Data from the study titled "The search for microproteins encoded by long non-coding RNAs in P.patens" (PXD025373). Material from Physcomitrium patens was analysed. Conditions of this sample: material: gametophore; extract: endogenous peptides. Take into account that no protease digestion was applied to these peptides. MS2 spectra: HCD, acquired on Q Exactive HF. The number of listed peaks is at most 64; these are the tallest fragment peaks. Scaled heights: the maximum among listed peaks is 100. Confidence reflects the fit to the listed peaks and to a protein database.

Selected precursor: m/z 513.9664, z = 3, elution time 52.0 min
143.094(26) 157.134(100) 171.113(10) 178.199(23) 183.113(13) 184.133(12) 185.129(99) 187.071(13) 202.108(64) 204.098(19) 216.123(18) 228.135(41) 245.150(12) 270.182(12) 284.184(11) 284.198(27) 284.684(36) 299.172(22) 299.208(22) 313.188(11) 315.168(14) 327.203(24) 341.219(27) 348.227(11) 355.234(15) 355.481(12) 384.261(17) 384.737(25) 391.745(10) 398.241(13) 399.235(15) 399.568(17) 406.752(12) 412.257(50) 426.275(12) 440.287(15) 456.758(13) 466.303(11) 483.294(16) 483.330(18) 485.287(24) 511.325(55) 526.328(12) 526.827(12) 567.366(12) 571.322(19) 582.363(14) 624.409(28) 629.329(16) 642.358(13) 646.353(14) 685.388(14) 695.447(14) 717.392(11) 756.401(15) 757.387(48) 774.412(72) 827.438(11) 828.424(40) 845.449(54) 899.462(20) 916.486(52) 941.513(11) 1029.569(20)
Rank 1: ALVAGVIAAGAKVGSANA 0.75; else ALVAGVLAAGAKVGSANA 0.20
These differ only by I and L, which have the same mass.
Peak identities (best match): 157.134 is a2; 171.113 is int VA; 185.129 is b2; 187.071 is y2-NH3; 204.098 is y2; 228.135 is int VAG; 270.182 is int GVI; 284.198 is b3; 299.208 is int AKV; 313.188 is int IAAG; 315.168 is y7-NH3++; 327.203 is int VAGV; 341.219 is int LVAG; 355.234 is b4; 384.261 is a5; 412.257 is b5; 483.330 is a6; 511.325 is b6; 624.409 is b7; 629.329 is y7-NH3; 646.353 is y7; 695.447 is b8; 717.392 is y8; 756.401 is y9-H2O; 757.387 is y9-NH3; 774.412 is y9; 827.438 is y10-H2O; 828.424 is y10-NH3; 845.449 is y10; 899.462 is y11-NH3; 916.486 is y11; 1029.569 is y12